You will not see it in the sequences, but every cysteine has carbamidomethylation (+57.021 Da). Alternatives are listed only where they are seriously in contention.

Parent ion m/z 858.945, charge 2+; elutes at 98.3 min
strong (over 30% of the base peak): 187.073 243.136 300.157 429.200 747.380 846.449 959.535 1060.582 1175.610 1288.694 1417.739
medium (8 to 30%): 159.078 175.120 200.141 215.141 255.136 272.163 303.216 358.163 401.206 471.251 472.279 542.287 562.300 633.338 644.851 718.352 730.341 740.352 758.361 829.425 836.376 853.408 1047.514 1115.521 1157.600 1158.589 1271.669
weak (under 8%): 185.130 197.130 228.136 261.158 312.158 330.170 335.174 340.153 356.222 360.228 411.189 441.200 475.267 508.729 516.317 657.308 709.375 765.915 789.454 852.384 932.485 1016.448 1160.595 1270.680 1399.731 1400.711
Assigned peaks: 303.216 (y2) | 475.267 (y4) | 562.300 (y5) | 633.338 (y6) | 747.380 (y7) | 846.449 (y8) | 959.535 (y9) | 1060.582 (y10) | 1175.610 (y11) | 1288.694 (y12) | 644.851 (y12(2+)) | 1417.739 (y13) | 709.375 (y13(2+)) | 765.915 (y14(2+)) | 187.073 (b2) | 300.157 (b3) | 429.200 (b4) | 542.287 (b5) | 657.308 (b6) | 758.361 (b7) | 829.425 (y8-NH3) | 1157.600 (y11-H2O) | 1158.589 (y11-NH3) | 1270.680 (y12-H2O) | 1271.669 (y12-NH3) | 1399.731 (y13-H2O) | 1400.711 (y13-NH3) | 411.189 (b4-H2O) | 740.352 (b7-H2O) | 159.078 (a2) | 272.163 (a3) | 401.206 (a4) | 185.130 (AL internal) | 197.130 (TI-H2O internal) | 215.141 (TI internal) | 243.136 (LE internal) | 312.158 (LDT-H2O internal) | 330.170 (LDT internal) | 340.153 (ELD-H2O internal) | 356.222 (LEL internal) | 358.163 (ELD internal) | 471.251 (LELD internal)
Sequences that fit:
- DALELDTIVNASGDRK - firm, 99%
Share of listed intensity explained: 83%
Bond coverage: 12 of 15
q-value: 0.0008
Protein match: 30K protein 7 (693043, H9B440)
Residues: 227-242
Species: Bombyx mori
Precursor neutral mass: 1715.875 Da
Termini: one end was not made by the enzyme
Stretches of unproven order: D1-A2, G13-D14, R15-K16

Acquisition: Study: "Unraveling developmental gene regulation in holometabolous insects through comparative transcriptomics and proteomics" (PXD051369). The material is from Bombyx mori. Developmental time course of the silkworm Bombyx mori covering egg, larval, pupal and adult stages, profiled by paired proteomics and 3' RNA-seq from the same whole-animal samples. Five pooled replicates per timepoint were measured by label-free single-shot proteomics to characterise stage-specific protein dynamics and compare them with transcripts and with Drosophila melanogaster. Conditions of this sample: material: whole animal; time: egg, freshly laid (white); stage: egg. Proteins were digested with trypsin. The peptide ions were fragmented by HCD; the mass spectrometer was Orbitrap Exploris 480.